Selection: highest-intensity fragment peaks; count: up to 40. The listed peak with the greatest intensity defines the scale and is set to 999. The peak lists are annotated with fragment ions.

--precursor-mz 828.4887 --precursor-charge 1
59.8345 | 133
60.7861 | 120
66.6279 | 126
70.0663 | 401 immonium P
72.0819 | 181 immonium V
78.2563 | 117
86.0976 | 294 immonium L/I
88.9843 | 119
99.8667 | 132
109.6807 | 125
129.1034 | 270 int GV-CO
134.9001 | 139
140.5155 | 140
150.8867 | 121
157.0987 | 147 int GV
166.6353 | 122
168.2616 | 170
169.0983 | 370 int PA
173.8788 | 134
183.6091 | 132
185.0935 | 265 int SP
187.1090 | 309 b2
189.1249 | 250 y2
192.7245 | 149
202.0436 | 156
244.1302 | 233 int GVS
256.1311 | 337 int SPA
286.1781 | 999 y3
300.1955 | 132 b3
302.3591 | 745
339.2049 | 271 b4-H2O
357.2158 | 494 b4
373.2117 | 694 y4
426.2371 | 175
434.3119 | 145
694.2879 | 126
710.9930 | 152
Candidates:
  SVIGVSPAV	99%
Modified residues: none
Calculated mass: 827.4753 Da
Error: +7.4 ppm
Matched intensity: 62%
Source protein: MAP kinase-activating death domain protein (MADD, Q8WXG6)
Protein positions: 1178-1186
Taxon: Homo sapiens
Order not shown by the fragments: S1-V2, A8-V9

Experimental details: The sample was prepared from Homo sapiens. The sample: strain: HAP1; material: cultured cells; extract: HLA class I immunopeptides (W6/32 immunoprecipitation). Protease: none. Mass spectrometer Q Exactive HF, fragmentation HCD.